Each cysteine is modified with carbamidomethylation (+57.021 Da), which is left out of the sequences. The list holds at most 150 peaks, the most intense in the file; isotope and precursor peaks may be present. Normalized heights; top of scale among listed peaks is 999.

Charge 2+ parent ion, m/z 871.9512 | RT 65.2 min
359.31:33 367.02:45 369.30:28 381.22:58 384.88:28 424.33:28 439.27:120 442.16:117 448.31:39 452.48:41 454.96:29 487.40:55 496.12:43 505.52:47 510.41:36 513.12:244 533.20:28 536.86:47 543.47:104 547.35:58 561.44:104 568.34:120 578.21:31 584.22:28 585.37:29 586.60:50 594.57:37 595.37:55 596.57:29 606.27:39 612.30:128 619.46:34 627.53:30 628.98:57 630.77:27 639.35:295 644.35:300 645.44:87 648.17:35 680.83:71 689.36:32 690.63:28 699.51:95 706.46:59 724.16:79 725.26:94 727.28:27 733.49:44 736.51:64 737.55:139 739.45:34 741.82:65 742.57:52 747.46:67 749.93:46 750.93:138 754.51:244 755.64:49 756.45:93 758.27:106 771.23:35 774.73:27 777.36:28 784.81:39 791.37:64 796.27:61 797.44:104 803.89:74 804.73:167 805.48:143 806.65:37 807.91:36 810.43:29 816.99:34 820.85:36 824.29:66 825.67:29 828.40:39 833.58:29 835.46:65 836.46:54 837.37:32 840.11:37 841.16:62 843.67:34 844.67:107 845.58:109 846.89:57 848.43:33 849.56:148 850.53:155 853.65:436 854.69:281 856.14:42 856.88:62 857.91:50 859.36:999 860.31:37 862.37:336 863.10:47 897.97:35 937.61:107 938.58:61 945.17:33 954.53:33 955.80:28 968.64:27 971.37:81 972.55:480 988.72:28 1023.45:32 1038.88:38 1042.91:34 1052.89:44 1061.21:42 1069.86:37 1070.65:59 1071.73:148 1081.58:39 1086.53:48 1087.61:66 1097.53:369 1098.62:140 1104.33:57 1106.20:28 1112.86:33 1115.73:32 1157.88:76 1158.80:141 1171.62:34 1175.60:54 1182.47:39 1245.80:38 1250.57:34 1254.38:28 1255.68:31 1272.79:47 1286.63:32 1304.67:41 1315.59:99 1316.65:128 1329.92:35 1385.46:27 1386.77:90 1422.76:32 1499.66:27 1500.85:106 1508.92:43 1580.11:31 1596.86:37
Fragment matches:
758.27,y6
859.36,y7 +T
972.55,y8 +I
1071.73,y9 +V
1158.80,y10 +S
1272.79,y11 +N
1386.77,y13 +GG
1500.85,y14 +N
750.93,y14++
585.37,b6
954.53,y8-H2O
568.34,b6-NH3
754.51,b8-NH3
1081.58,b11-NH3
644.35,a7
755.64,b8-NH3 isotope
860.31,y7 isotope
Best hit: IENGGNSVITLAEYEK[+6.0201] (99%)
Mods: a heavy SILAC label on K16
Formula: C69[13C]6H121N19O28
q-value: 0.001
Source protein: Signal recognition particle subunit SRP68 (SRP68, P38687)
Residues: 479-494
Order not shown by the fragments: I1-E2, L11-K16

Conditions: The origin of the sample is Saccharomyces cerevisiae. Sample details: run type: fraction series; material: daughter cells; time: one synchronized cell cycle from virgin G1 cells; fraction: 3. Cleavage enzyme: trypsin. Acquisition instrument: LTQ Orbitrap. Fragments were measured at unit resolution, so match them within 0.5 m/z.